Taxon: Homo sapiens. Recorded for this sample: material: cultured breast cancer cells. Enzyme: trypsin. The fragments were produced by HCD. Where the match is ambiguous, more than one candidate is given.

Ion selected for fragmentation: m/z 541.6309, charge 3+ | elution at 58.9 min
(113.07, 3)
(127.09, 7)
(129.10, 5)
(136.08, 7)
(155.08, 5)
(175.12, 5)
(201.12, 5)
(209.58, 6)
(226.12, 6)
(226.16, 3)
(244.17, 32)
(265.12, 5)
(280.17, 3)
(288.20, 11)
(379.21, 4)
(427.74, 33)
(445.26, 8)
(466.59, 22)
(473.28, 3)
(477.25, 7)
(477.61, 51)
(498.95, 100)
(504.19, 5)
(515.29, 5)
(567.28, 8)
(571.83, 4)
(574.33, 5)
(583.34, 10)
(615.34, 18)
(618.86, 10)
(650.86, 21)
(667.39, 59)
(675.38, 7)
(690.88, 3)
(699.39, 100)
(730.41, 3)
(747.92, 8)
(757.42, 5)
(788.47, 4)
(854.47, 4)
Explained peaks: y1 +R at 175.12 | y8 2+ at 515.29 | y9 2+ +I at 571.83 | y10 2+ +S at 615.34 | y11 2+ +A at 650.86 | y12 2+ +P at 699.39 | y12 3+ at 466.59 | y13 2+ +P at 747.92 | y13 3+ at 498.95 | b3 +AGP at 226.12 | y10-CH4SO 2+ at 583.34 | y11-CH4SO 2+ at 618.86 | y12-CH4SO 2+ at 667.39 | y12-NH3 2+ at 690.88 | b8-H2O at 675.38
Proposed sequence: AGPPASIVPLM(ox)RQNR (secure, 99%)
Molecular formula: C69H119N23O20S
Calculated mass: 1621.8722 Da
Error: -0.8 ppm
Share of listed intensity explained: 62%
Bond coverage: 7 of 14
Source protein: Serine/threonine-protein kinase PAK 4 (PAK4, O96013)
Protein positions: 575-589
Residues whose order the peaks leave open: A1-G2, V8-N14